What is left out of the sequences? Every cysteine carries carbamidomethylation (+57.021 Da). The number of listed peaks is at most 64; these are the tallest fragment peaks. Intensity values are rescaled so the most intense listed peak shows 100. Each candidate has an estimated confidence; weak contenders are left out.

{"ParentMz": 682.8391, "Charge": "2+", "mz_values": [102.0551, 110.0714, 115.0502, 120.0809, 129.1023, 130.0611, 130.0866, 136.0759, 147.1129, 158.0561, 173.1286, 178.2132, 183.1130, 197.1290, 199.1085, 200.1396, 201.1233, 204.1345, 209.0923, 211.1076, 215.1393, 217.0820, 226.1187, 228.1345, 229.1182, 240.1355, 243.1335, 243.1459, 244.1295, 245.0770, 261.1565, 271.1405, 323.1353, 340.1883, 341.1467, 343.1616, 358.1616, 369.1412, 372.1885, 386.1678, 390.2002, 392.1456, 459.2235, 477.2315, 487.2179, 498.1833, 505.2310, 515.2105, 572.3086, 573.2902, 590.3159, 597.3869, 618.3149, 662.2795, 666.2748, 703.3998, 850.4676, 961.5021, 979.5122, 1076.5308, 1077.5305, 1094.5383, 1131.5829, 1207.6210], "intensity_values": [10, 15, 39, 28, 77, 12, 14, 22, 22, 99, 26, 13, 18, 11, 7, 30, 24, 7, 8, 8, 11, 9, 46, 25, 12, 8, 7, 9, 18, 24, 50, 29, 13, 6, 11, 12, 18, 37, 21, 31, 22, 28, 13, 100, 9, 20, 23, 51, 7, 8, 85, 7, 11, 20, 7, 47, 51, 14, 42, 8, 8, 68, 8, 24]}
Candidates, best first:
1) (+42.01)-N(+0.98)LDEFILSENK (90%)
Modified residues: acetylation on the N-terminus and deamidation on N1
Precursor mass error: +9.5 ppm
Explained intensity: 60%
Neutral mass: 1363.664 Da
Order not fixed by the main ion series: none
Peak assignments: Imm-E = 102.06; Imm-F = 120.08; y1-H2O = 129.10; y1-NH3 = 130.09; y1 = 147.11; LS-CO internal = 173.13; LS-H2O internal = 183.11; LS internal = 201.12; SE internal = 217.08; LD internal = 229.12; a2 = 243.13; y2-H2O = 243.15; y2-NH3 = 244.13; DE internal = 245.08; y2 = 261.16; a3 = 358.16; y3-H2O = 372.19; y3 = 390.20; DEF internal = 392.15; y4-H2O = 459.22; y4 = 477.23; LDEF internal = 505.23; y5-H2O = 572.31; y5-NH3 = 573.29; y5 = 590.32; y6 = 703.40; y7 = 850.47; y8-H2O = 961.50; y8 = 979.51; y9-H2O = 1076.53; y9-H2O iso1 = 1077.53; y9 = 1094.54; y10 = 1207.62

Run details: Derived from Borreliella burgdorferi. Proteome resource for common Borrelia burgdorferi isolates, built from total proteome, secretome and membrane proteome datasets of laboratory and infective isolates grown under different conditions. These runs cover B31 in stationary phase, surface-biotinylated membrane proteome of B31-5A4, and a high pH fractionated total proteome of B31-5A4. Experimental condition: run type: fraction series; strain: B31-5A4; extract: total proteome, high pH reversed-phase fractionation; fraction: fraction 10.